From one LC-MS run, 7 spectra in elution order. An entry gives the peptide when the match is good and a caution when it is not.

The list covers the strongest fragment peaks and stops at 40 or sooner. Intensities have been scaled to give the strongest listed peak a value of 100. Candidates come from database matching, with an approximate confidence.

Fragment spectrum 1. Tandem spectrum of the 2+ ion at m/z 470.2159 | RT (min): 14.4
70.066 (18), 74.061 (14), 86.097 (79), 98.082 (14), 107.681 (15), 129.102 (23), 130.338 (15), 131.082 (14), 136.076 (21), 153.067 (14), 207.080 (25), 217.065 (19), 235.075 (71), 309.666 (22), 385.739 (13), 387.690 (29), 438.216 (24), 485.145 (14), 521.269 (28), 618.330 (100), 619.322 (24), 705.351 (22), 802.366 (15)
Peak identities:
y4: 521.27
y5 +P: 618.33
y5^2+: 309.67
y6 +S: 705.35
b2 +M[Oxidation]S: 235.08
y1-18: 129.10
y7-18^2+: 387.69
b2-18: 217.07
a2: 207.08
parent-64^2+: 438.22
imm. P: 70.07
imm. Y: 136.08
Proposed sequence: M[Oxidation]SSPPNYK [90%]
Modified residues: oxidation on M1
Intensity explained: 64%
Protein match: transketolase (PSYICH_LOCUS14143, A0A9P0DD90)
Precursor neutral mass: 938.417 Da

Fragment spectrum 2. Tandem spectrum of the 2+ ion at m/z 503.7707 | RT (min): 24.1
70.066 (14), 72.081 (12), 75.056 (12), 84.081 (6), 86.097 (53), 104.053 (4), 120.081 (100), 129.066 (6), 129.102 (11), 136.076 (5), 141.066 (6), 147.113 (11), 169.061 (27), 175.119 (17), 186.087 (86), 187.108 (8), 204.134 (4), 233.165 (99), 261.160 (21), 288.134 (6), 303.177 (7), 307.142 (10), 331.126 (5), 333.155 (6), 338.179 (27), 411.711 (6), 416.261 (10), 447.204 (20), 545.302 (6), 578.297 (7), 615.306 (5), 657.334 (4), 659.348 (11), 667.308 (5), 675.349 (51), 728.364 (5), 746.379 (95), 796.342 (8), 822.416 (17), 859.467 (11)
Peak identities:
y1 +R: 175.12
y2 +Q: 303.18
y3 +I: 416.26
y4 +E: 545.30
y5 +N: 659.35
y6 +S: 746.38
y7 +L: 859.47
b2 +FL: 261.16
y6-18: 728.36
a2: 233.17
internal-SNE: 331.13
imm. L/I: 86.10
imm. F: 120.08
Proposed sequence: FLSNEIQR [99%]
Modified residues: none
Intensity explained: 53%
Protein match: Uncharacterized protein (PSYICH_LOCUS6088, A0A9P0CV56)
Precursor neutral mass: 1005.527 Da
Probable second peptide in the scan: GQFPGTLC[Carbamidomethyl]K (2+, m/z 504.25): y1 147.11, b2 186.09, y2 307.14, b3 333.16, y5 578.30, y6 675.35, y7 822.42

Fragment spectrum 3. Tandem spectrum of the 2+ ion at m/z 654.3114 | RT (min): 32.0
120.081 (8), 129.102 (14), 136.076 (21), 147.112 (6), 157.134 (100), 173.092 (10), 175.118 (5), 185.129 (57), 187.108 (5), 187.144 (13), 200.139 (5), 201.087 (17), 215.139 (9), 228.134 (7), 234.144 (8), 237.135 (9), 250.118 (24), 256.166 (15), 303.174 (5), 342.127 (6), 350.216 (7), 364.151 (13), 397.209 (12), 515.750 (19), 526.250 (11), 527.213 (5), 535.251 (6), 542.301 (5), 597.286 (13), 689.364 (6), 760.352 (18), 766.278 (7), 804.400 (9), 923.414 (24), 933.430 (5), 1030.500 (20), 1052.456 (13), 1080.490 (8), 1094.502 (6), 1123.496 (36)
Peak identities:
y1 +K: 147.11
y2 +S: 234.14
y3 +Y: 397.21
y4 +E: 526.25
y5 +A: 597.29
y6 +Y: 760.35
y7 +Y: 923.41
y8 +E: 1052.46
y9 +A: 1123.50
b2 +AI: 185.13
b3 +A: 256.17
y1-18: 129.10
a2: 157.13
internal-AE-28: 173.09
internal-AE: 201.09
internal-AEY: 364.15
internal-AEYY: 527.21
imm. Y: 136.08
Proposed sequence: AIAEYYAEYSK [99%]
Modified residues: none
Intensity explained: 67%
Protein match: Uncharacterized protein (PSYICH_LOCUS2717, A0A9P0CF01)
Precursor neutral mass: 1306.608 Da

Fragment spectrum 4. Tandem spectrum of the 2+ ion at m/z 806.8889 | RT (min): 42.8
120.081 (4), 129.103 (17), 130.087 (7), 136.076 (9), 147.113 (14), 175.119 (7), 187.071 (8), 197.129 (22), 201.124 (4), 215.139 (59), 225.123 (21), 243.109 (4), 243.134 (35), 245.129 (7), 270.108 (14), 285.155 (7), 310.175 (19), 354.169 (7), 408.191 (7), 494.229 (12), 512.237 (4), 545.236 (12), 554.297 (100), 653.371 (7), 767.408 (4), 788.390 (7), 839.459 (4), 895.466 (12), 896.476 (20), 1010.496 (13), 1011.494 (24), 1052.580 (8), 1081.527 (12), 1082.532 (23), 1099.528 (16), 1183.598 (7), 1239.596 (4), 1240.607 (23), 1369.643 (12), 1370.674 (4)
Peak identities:
y1 +K: 147.11
y9: 1052.58
y1-18: 129.10
y1-17: 130.09
y2-17: 201.12
Proposed sequence: DC[Carbamidomethyl]EGVDILEHVQAK [60%]; IEKC[Carbamidomethyl]GNFDATTDLK with an M+1 precursor [10%]
Precursor neutral mass: 1611.763 Da
Probable second peptide in the scan: ELEGTADGANVPFYK (2+, m/z 805.89): b2 243.13, y2 310.18, y4 554.30, y6 767.41, y8 895.47, y9 1010.50, y10 1081.53, y12 1239.60

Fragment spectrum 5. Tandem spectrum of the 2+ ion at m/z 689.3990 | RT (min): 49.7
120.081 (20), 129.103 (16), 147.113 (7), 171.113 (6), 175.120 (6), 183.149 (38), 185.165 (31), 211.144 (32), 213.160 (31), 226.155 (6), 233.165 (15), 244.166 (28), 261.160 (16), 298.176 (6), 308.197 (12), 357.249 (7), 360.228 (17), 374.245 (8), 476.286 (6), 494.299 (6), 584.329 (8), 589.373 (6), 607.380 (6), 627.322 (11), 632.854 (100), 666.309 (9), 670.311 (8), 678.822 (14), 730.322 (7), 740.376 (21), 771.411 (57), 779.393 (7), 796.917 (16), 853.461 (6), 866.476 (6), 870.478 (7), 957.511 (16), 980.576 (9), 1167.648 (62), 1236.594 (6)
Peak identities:
y1 +R: 175.12
y8: 771.41
y9 +V: 870.48
y10 +S: 957.51
y12 +PL: 1167.65
y12^2+: 584.33
y13^2+ +P: 632.85
b2 +LP: 211.14
b3 +P: 308.20
b6 +LSV: 607.38
y9-17: 853.46
b6-18: 589.37
a2: 183.15
internal-LG: 171.11
internal-PLS: 298.18
internal-PPLSV: 494.30
Proposed sequence: LPPLSVPLGGTGNR [99%]
Modified residues: none
Intensity explained: 53%
Protein match: Nidogen (PSYICH_LOCUS5710, A0A9P0GBN4)
Precursor neutral mass: 1376.783 Da

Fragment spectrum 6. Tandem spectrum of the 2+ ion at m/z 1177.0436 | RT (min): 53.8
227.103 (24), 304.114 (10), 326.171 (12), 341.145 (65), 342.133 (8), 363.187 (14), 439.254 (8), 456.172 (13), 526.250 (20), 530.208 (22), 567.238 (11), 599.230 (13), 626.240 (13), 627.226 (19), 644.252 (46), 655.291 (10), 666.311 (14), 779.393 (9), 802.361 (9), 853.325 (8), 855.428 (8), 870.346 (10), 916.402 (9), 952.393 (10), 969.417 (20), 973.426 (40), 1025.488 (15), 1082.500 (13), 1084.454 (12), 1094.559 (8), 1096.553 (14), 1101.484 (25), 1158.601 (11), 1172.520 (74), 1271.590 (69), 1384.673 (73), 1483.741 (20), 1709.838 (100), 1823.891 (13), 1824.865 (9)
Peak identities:
y3 +TDK: 363.19
y4 +Y: 526.25
y5 +E: 655.29
y6 +F: 802.36
y7 +N: 916.40
y8 +G: 973.43
y9 +Q: 1101.48
y10 +A: 1172.52
y11 +V: 1271.59
y12 +I: 1384.67
y13 +V: 1483.74
y15 +PE: 1709.84
y15^2+: 855.43
y16 +N: 1823.89
y18^2+ +PE: 1025.49
b3 +TSD: 304.11
b5 +PE: 530.21
b6 +N: 644.25
b8 +PE: 870.35
b9 +V: 969.42
b10 +I: 1082.50
y9-17: 1084.45
b6-18: 626.24
b6-17: 627.23
b8-17: 853.33
b9-17: 952.39
internal-PE: 227.10
internal-PEV: 326.17
internal-PEN: 341.15
internal-PEVI: 439.25
internal-DPEN: 456.17
internal-PENPE: 567.24
internal-PENPEV: 666.31
Proposed sequence: TSDPENPEVIVAQGNFEYTDK [99%]
Modified residues: none
Intensity explained: 92%
Protein match: Uncharacterized protein (PSYICH_LOCUS5827, A0A9P0CQN0)
Precursor neutral mass: 2352.073 Da

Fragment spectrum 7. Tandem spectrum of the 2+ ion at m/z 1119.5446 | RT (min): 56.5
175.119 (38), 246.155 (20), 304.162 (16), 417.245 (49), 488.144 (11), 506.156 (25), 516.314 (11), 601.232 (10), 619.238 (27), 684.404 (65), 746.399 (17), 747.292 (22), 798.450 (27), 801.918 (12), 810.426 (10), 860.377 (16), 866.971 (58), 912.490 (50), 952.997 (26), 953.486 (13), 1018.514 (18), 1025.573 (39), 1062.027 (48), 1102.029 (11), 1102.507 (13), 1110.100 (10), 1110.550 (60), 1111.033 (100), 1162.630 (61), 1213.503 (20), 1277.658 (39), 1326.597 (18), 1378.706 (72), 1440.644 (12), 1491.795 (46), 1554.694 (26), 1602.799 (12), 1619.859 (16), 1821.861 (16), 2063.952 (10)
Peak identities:
y1 +R: 175.12
y2 +E: 304.16
y3 +L: 417.25
y4 +V: 516.31
y6 +PA: 684.40
y7 +N: 798.45
y8 +N: 912.49
y9 +L: 1025.57
y10 +H: 1162.63
y11 +D: 1277.66
y12 +T: 1378.71
y13 +L: 1491.80
y13^2+: 746.40
y14 +Q: 1619.86
y14^2+: 810.43
y15^2+ +L: 866.97
y17^2+ +GD: 953.00
y18^2+ +M: 1018.51
y19^2+ +S: 1062.03
b5: 506.16
b6 +L: 619.24
b7 +Q: 747.29
b8 +L: 860.38
b11 +TDH: 1213.50
b12 +L: 1326.60
b13 +N: 1440.64
b14 +N: 1554.69
b17 +PAV: 1821.86
b19 +LE: 2063.95
y14-17^2+: 801.92
b5-18: 488.14
b6-18: 601.23
parent-18^2+: 1110.55
parent-17^2+: 1111.03
Proposed sequence: DSMGDLQLTDHLNNPAVLER [99%]
Modified residues: none
Intensity explained: 93%
Protein match: Peroxidase (PSYICH_LOCUS11006, A0A9P0GCZ4)
Precursor neutral mass: 2237.075 Da

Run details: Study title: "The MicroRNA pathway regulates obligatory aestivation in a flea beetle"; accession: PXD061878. Sample from Psylliodes chrysocephalus. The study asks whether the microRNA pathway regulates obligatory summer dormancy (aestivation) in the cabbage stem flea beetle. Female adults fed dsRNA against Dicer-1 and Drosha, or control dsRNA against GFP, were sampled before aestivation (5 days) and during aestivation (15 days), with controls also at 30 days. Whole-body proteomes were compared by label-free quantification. Conditions of this sample: material: whole body, adult females (pool of 4). Digestion enzyme: trypsin. The mass spectrometer used was Q Exactive, with HCD as the fragmentation method.